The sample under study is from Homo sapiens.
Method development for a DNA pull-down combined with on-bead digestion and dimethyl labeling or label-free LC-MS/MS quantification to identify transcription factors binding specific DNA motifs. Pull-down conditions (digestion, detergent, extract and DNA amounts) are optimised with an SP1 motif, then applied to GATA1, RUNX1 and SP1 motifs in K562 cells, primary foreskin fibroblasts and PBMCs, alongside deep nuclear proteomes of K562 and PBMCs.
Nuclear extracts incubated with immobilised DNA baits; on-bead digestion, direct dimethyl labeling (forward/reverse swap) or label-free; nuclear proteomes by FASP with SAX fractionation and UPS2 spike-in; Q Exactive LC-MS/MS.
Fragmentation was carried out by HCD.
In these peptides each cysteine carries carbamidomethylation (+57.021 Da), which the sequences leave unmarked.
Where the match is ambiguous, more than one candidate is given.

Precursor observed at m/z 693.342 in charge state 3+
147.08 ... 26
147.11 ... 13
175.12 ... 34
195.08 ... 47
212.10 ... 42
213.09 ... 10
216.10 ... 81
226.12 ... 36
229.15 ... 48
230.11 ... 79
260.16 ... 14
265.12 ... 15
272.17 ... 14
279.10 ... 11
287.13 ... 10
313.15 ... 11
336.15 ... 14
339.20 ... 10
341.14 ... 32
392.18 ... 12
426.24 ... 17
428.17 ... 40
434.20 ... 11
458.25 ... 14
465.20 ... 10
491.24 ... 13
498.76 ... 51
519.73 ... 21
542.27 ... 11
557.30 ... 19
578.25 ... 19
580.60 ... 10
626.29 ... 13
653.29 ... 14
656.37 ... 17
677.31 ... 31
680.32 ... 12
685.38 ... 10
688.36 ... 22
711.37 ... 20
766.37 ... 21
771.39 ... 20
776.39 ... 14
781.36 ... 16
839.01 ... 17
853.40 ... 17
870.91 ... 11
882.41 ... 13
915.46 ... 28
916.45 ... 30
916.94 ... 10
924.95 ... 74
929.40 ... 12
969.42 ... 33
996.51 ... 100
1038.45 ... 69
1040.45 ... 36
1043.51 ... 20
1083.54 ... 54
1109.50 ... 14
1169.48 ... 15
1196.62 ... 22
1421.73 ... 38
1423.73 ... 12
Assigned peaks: 147.11 y1, 557.30 y5, 656.37 y6, 771.39 y7, 996.51 y9, 498.76 y9^2, 1083.54 y10, 542.27 y10^2, 1196.62 y11, 1421.73 y13, 711.37 y13^2, 924.95 y17^2, 230.11 b2, 212.10 b2-H2O, 213.09 b2-NH3, 313.15 int. SPQ, 339.20 int. PQL, 341.14 int. PNE, 428.17 int. PNES, 653.29 int. PNESPQ
Peptide matches:
1. TQPNESPQLSPQDVTTHAK (prob. 99%)
Cleavages seen: 9 of 18; Protein's organism: Homo sapiens; Precursor neutral mass: 2077.004 Da